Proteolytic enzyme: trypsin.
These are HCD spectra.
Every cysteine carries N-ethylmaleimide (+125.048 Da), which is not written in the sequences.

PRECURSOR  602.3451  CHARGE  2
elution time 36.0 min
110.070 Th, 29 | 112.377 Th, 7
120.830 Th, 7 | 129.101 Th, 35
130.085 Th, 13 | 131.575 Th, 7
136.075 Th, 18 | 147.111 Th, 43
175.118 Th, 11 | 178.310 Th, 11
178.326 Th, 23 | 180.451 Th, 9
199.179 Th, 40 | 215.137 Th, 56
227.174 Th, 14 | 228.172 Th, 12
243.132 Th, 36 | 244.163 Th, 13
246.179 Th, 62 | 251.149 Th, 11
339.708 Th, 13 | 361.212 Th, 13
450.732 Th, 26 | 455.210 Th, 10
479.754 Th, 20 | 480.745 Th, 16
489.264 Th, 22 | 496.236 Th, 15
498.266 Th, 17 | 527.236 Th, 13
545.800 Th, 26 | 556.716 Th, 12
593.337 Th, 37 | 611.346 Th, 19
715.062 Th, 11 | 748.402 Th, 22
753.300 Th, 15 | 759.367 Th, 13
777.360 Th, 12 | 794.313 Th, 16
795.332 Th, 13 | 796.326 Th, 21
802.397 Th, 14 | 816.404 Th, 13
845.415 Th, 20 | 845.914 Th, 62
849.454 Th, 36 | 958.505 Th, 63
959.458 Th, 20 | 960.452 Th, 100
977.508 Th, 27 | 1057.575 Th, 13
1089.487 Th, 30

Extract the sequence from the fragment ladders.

A neutral mass of 1202.676 Da follows from the precursor at m/z 602.3451 with charge 2+.

y series, read from the C-terminus, beginning at water plus a proton (19.018):
y1 147.111: +128.093 = K
y2 246.179: +99.068 = V
y3 361.212: +115.033 = D
y4 498.266: +137.054 = H
y5 611.346: +113.080 = L/I
y6 748.402: +137.056 = H
y7 849.454: +101.052 = T
y8 977.508: +128.054 = Q
From: last y ion; to: whole peptide (MH+); difference: 226.17 = possibly L/I + L/I

b-ion series, N-terminus onward, starting at 1.007 (a proton):
b2 227.174: +226.167 = possibly L/I + L/I
b? 593.337: +366.163 = a gap, not read here
b? 958.505: +365.168 = a gap, not read here
b? 1057.575: +99.070 = V
From the final b ion to the whole peptide (MH+ minus water): 128.10 = K

These steps get as far as [gap 226.167]QTHLHDVK, leaving the gaps open. Read L as L or I.

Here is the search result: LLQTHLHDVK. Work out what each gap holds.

226.167 Da is LL, whose residues add up to 226.168.
Its calculated mass is 1202.677 Da, and the precursor gives 1202.676.

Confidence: confident
Peak annotations:
147.111 → y1
246.179 → y2
361.212 → y3
498.266 → y4
611.346 → y5
748.402 → y6
849.454 → y7
977.508 → y8
489.264 → y8^2
545.800 → y9^2
227.174 → b2
593.337 → b5
958.505 → b8
479.754 → b8^2
1057.575 → b9
129.101 → y1-H2O
130.085 → y1-NH3
480.745 → y8-NH3^2
199.179 → a2
251.149 → int HL
110.070 → imm H